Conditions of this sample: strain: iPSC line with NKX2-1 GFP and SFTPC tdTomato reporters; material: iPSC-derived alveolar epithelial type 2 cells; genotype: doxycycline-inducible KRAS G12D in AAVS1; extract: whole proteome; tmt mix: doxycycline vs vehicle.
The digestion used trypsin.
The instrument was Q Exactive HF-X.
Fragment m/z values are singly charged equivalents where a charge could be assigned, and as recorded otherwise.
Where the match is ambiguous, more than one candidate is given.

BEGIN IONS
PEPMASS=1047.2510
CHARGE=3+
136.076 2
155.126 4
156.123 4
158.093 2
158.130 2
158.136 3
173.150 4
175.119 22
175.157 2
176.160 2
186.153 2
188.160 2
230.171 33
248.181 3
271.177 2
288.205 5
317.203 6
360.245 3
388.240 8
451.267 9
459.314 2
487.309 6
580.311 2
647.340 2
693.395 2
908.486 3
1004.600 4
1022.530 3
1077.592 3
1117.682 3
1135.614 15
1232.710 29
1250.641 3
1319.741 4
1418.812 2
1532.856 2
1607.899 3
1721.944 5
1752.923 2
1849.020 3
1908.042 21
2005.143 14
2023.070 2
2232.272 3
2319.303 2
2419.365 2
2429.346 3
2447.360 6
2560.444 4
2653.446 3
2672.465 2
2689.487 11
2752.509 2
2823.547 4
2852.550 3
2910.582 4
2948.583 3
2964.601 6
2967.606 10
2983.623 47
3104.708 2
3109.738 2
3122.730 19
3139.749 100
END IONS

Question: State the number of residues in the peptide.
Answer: 21 residues in total.

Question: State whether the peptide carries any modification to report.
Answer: Yes, it has a TMT 6/10/11-plex tag on the N-terminus, carbamidomethylation on C4, a TMT 6/10/11-plex tag on K5 and a TMT 6/10/11-plex tag on K11.

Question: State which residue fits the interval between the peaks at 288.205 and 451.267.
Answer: The interval measures 163.062 and matches tyrosine (Y), residue mass 163.063.

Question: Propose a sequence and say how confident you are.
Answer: (tmt)-SAVC(cam)K(tmt)LDSVNK(tmt)DLNSQLEYLR
P(correct): 0.99

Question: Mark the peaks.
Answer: 3139.749 p, 230.171 intact tag, 1232.710 b7, 175.119 y1, 1908.042 y14, 1135.614 y9, 2005.143 b12, 2689.487 b18, 451.267 y3, 388.240 b2, 317.203 b1, 487.309 b3, 2447.360 b16, 288.205 y2, 1721.944 y12, 1319.741 b8, 1004.600 b5, 2560.444 b17, 2823.547 y20, 2653.446 y18, 2852.550 b19, 1250.641 y10, 908.486 y7, 1022.530 y8, 2232.272 b14, 1607.899 y11, 360.245 a2, 2429.346 b16-H2O, 1117.682 b6, 2023.070 y15, 580.311 y4, 2419.365 a16, 2752.509 y19, 136.076 imm(Y), 459.314 a3, 158.093 y1-NH3, 693.395 y5, 1418.812 b9, 2319.303 b15, 271.177 y2-NH3, 1532.856 b10, 2672.465 b18-NH3, 647.340 b4

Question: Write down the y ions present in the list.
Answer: y1, y2, y3, y4, y5, y7, y8, y9, y10, y11, y12, y14, y15, y18, y19 and y20.

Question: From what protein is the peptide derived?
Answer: Structural maintenance of chromosomes flexible hinge domain-containing protein 1 (SMCHD1, A6NHR9), residues 1914 to 1934.

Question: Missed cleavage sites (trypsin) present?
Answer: 2, after K5 and K11.

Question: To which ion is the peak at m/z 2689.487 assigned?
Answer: Ion b18 is the peak at m/z 2689.487: the first 18 residues (SAVCKLDSVNKDLNSQLE), charge 1+.